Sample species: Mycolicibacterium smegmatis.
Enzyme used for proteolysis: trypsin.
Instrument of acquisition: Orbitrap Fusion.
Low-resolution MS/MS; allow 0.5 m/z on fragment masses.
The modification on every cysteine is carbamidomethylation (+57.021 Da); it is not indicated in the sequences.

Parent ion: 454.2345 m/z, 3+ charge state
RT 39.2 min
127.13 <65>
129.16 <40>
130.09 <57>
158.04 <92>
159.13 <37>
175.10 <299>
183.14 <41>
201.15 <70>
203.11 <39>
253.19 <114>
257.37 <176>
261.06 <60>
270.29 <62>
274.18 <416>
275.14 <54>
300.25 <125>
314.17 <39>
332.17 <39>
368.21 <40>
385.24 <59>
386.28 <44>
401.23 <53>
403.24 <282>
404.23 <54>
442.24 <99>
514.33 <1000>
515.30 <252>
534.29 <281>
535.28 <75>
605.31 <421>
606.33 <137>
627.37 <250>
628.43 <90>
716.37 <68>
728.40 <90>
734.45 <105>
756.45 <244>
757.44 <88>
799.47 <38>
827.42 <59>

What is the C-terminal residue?
R = arginine.

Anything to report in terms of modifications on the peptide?
The answer is no.

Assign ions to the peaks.
175.10 y1, 274.18 y2, 403.24 y3, 534.29 y4, 605.31 y5, 734.45 y6, 270.29 b2, 514.33 b4, 627.37 b5, 314.17 b5²⁺, 756.45 b6, 827.42 b7, 158.04 y1-NH3, 385.24 y3-H2O, 716.37 y6-H2O, 253.19 b2-NH3, 404.23 y3 iso1, 515.30 b4 iso1, 606.33 y5 iso1, 628.43 b5 iso1, 757.44 b6 iso1

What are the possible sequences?
LREDIEAMEVR
Assignment confidence: 0.99
Competing matches: none in contention

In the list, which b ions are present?
b2, b4, b5, b6 and b7.

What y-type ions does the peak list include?
y1, y2, y3, y4, y5 and y6.